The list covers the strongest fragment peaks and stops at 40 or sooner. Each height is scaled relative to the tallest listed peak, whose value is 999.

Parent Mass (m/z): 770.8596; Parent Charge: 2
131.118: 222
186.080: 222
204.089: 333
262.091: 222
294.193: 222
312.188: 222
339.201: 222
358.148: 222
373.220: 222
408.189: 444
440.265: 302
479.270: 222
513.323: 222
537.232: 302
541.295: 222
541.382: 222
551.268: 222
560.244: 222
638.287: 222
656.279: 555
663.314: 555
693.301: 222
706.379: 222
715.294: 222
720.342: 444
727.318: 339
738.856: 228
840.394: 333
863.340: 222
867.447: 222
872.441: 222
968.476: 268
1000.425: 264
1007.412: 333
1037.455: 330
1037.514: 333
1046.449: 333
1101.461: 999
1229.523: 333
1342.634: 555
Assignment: TPLQTC(cam)LATM(ox)M(ox)NK
Confidence: 99%
Modified residues: carbamidomethylation on C6, oxidation on M10 and oxidation on M11
Chemical formula: C62H109N17O22S3
Intensity explained: 51%
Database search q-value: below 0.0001
Measured neutral mass: 1539.705 Da
Residues the ladder does not order: T9-M10, M11-K13
Peak identities:
- 408.189: y(3)
- 656.279: y(5)
- 727.318: y(6)
- 840.394: y(7)
- 1000.425: y(8)
- 1101.461: y(9)
- 1229.523: y(10)
- 1342.634: y(11)
- 720.342: y(12) 2+
- 312.188: b(3)
- 541.295: b(5)
- 663.314: y(6)-CH4SO
- 867.447: b(8)-H2O
- 968.476: b(9)-H2O
- 738.856: prec-CH4SO 2+
- 339.201: internal PLQ

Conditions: The sample was prepared from Sus scrofa domesticus. Experimental condition: material: spermatozoa. Enzymatic digestion was performed using trypsin. Instrument of acquisition: TripleTOF 5600.